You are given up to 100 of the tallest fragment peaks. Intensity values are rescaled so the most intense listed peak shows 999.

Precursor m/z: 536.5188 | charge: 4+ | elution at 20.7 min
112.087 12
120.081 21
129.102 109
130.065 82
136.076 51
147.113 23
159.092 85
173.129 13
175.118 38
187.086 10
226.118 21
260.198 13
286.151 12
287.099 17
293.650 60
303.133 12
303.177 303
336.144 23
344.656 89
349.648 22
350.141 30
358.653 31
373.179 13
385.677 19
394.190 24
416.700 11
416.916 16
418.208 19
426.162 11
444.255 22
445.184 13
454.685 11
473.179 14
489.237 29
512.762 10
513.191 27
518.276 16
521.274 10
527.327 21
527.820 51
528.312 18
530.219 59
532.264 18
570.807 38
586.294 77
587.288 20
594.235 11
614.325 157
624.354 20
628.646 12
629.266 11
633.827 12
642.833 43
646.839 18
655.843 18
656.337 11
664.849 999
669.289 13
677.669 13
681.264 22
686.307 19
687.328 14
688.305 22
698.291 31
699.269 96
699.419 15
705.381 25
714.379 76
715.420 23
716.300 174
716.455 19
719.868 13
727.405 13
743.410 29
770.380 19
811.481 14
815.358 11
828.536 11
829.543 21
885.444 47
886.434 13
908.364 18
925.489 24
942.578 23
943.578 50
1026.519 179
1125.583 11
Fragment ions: 664.85 -> y12^2+, 303.18 -> y2, 716.30 -> b6, 614.33 -> y11^2+, 699.27 -> b6-NH3, 159.09 -> Imm-W, 586.29 -> y5, 714.38 -> y13^2+, 293.65 -> y5^2+, 530.22 -> b5, 885.44 -> y8, 570.81 -> y10^2+, 175.12 -> y1, 698.29 -> b6-H2O, 358.65 -> b6^2+, 350.14 -> b6-NH3^2+, 489.24 -> y4, 513.19 -> b5-NH3, 705.38 -> y13-H2O^2+, 349.65 -> b6-H2O^2+, 688.31 -> a6, 444.26 -> internal TSVR, 226.12 -> b2-H2O, 418.21 -> y3, 770.38 -> y7-H2O, 532.26 -> precursor-NH3^4+, 655.84 -> y12-H2O^2+, 287.10 -> internal DGN, 473.18 -> internal DGNW, 286.15 -> y2-NH3, 112.09 -> Imm-R-NH3, 815.36 -> b7, 656.34 -> y12-NH3^2+, 521.27 -> y9^2+, 512.76 -> y9-NH3^2+
Best candidate: DKDGNWVTSVRPTTPADQR
How sure: high, 98%
Modifications: none
Monoisotopic mass: 2142.0454 Da
Precursor mass error: +0.3 ppm
Intensity explained: 66%
Bond coverage: 12 of 18
Source protein: Lipoprotein (Amuc_0700, B2UQ02)
Neutral mass: 2142.046 Da

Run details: The analysed material came from Akkermansia muciniphila ATCC BAA-835. Sample conditions: strain: MucT (ATCC BAA-835); material: cells; medium: basal medium; treatment: vehicle control; time: 21 h. Protein cleavage by trypsin. Setup: Orbitrap Exploris 480, HCD.